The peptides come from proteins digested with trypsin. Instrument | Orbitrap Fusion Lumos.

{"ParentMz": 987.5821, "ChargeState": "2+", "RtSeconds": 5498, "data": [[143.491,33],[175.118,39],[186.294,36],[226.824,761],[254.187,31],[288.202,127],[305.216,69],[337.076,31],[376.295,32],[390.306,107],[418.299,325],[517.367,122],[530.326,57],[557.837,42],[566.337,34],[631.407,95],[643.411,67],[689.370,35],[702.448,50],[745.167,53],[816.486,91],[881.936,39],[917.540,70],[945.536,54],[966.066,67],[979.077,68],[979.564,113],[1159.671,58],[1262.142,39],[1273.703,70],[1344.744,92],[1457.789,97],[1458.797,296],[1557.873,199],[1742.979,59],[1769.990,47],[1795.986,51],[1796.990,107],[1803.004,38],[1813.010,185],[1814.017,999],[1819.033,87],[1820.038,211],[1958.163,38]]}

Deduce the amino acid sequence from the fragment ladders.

A neutral mass of 1973.150 Da follows from the precursor at m/z 987.5821 with charge 2+.

The y-ion series, read from the C-terminus, with a start of 19.018 (water plus a proton):
y1 175.118: +156.100 = R
y2 288.202: +113.084 = L/I
y4 530.326: +242.124 = a mass that would fit E + L/I
y5 643.411: +113.085 = L/I
y 1457.789: +814.378 = residues not identified by this step
Gap from the last y ion to MH+: 516.37 = a mass that would fit L/I + V, after taking off the terminal +304.21

b ladder (N-terminus first), start = proton (1.007):
b1 418.299: +417.292 = L/I with the terminal +304.21
b2 517.367: +99.068 = V
b3 631.407: +114.040 = N
b4 702.448: +71.041 = A
b5 816.486: +114.038 = N
b6 917.540: +101.054 = T

The complement of y 643.411 lies 414.21 from b 917.540: residues not identified by this step

Result: (tmtpro)-LVNANT{414.21}L{242.124}LR, incomplete where a mass is shown. Each L may be isoleucine.

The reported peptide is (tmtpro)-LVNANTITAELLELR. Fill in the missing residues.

414.21 = ITAE (calculated 414.211)
242.124 = LE (calculated 242.127)
Its calculated mass is 1973.148 Da, and the precursor gives 1973.150.

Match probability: 99%
Marked peaks: 175.118: y_1+, 288.202: y_2+, 530.326: y_4+, 643.411: y_5+, 1457.789: y_13+, 418.299: b_1+, 517.367: b_2+, 631.407: b_3+, 702.448: b_4+, 816.486: b_5+, 917.540: b_6+, 390.306: a_1+